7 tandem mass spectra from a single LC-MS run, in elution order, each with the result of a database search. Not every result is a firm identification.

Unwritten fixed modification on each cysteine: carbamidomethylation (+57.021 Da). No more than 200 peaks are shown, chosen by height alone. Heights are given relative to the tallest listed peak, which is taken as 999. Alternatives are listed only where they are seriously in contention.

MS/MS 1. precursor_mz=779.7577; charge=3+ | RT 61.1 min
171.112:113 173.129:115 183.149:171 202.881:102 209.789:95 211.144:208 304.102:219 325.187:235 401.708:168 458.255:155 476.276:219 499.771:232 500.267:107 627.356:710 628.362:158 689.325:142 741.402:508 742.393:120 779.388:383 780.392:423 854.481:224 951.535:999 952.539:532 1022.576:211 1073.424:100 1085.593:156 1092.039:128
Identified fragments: 627.36 y5 | 741.40 y6 | 854.48 y7 | 951.54 y8 | 476.28 y8^2 | 1022.58 y9 | 171.11 b2 | 1085.59 b10 | 742.39 b14^2 | 183.15 PL-CO internal | 211.14 PL internal | 325.19 PLN internal | 689.33 PEEHPV internal | 628.36 y5 M+1 | 952.54 y8 M+1
Putative peptide: VAPEEHPVLLTEAPLNPK[Acetyl]ANR
Conf.: 90%
Mass error: +1.0 ppm | Explained intensity: 68% | Order not fixed by the main ion series: V1-A2, P3-L10, T11-E12, P17-R21

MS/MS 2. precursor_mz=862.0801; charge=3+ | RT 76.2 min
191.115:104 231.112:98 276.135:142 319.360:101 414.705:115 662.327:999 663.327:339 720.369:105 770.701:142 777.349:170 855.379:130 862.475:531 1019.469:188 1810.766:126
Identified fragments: 662.33 y5 | 777.35 y6 | 1019.47 y16^2 | 276.14 b3 | 663.33 y5 M+1
Putative peptide: GAFASLSELHCDK[Acetyl]LHVDPENFR
Conf.: 60%
Other contenders: none of these (confidence 40%)

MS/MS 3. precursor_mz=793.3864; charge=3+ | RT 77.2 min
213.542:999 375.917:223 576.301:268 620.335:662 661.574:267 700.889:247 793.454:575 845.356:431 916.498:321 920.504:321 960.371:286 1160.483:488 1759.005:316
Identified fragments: 845.36 y7 | 960.37 y8 | 1160.48 y10 | 920.50 b8 | 700.89 b13-H2O^2
Putative peptide: QQHGK[Acetyl]TVVGQITVDMMYGGMR
Conf.: 55%
Other contenders: [Acetyl]-QQHGKTVVGQITVDMMYGGMR (confidence 5%); none of these (confidence 40%)
The peaks do not settle the modification site.

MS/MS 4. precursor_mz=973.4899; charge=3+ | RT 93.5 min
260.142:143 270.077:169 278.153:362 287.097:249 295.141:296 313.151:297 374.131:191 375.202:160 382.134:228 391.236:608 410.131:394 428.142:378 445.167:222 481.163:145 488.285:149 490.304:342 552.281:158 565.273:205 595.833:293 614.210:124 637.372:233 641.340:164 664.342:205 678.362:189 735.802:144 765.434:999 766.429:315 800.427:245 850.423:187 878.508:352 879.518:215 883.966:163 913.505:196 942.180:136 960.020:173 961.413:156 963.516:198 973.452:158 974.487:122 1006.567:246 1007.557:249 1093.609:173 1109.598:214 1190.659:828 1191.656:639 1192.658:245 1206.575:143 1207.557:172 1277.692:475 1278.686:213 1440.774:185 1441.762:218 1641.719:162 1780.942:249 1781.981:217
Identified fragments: 278.15 y2 | 391.24 y3 | 490.30 y4 | 637.37 y5 | 765.43 y7 | 878.51 y8 | 1006.57 y9 | 1093.61 y10 | 1190.66 y11 | 595.83 y11^2 | 1277.69 y12 | 1780.94 y16 | 445.17 b5 | 260.14 y2-H2O | 428.14 b5-NH3 | 1206.58 b23-NH3^2 | 287.10 NGD internal | 295.14 PSQ-H2O internal | 313.15 PSQ internal | 374.13 SNGD internal | 375.20 GAFV internal | 879.52 y8 M+1 | 1191.66 y11 M+1 | 1192.66 y11 M+2 | 1278.69 y12 M+1
Putative peptide: ASNGDAWVEAHGK[Acetyl]LYSPSQIGAFVLMK
Conf.: 99%
Mass error: +1.6 ppm | Explained intensity: 60% | Protein match: Stress-70 protein, mitochondrial (HSPA9, P38646) | Protein positions: 147-173 | Order not fixed by the main ion series: A1-D5, A6-H11, G12-Y15, G21-A22, M26-K27

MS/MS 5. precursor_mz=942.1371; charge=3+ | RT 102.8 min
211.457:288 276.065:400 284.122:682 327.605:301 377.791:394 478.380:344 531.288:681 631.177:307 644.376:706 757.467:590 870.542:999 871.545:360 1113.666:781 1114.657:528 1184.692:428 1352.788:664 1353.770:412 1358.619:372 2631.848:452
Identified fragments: 531.29 y4 | 644.38 y5 | 757.47 y6 | 870.54 y7 | 1113.67 y10 | 1184.69 y11 | 1352.79 y13 | 276.07 b2 | 284.12 GPE internal | 871.55 y7 M+1
Putative peptide: DCVGPEVEK[Acetyl]ACANPAAGSVILLENLR
Conf.: 90%
Mass error: -0.0 ppm | Explained intensity: 65% | Protein match: Phosphoglycerate kinase 1 (PGK1, P00558) | Protein positions: 98-123 | Order not fixed by the main ion series: D1-C2, V3-N13, P14-A15, G17-V19, E23-R26

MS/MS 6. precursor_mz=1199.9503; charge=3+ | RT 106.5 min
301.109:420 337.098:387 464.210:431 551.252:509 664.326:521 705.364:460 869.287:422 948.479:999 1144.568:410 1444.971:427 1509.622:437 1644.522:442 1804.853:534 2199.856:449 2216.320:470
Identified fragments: 464.21 y4 | 551.25 y5 | 664.33 y6 | 948.48 y9 | 1804.85 y17 | 705.36 b13^2
Putative peptide: QSKPVTTPEEIAQVATISANGDK[Acetyl]EIGNIISDAMK
Conf.: 60%
Other contenders: none of these (confidence 40%)

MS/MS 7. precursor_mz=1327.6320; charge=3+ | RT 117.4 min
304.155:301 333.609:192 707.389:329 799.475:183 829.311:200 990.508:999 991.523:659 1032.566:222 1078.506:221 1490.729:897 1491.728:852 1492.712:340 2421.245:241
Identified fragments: 707.39 y5 | 990.51 y7 | 1490.73 y12 | 1078.51 b10 | 1491.73 y12 M+1
Putative peptide: IGYNPDTVAFVPISGWNGDNMLEPSANMPWFK[Acetyl]GWK
Conf.: 55%
Other contenders: none of these (confidence 45%)

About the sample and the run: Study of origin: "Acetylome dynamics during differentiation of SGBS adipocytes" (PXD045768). Organism of origin: Homo sapiens. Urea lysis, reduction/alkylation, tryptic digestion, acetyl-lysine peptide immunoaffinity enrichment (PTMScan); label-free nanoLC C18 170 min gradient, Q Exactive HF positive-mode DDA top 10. Sample details: strain: SGBS; material: differentiating adipocytes (cells); treatment: adipogenic differentiation; extract: acetyl-lysine immunoaffinity enriched peptides. Cleavage enzyme: trypsin. These spectra were measured on Q Exactive HF.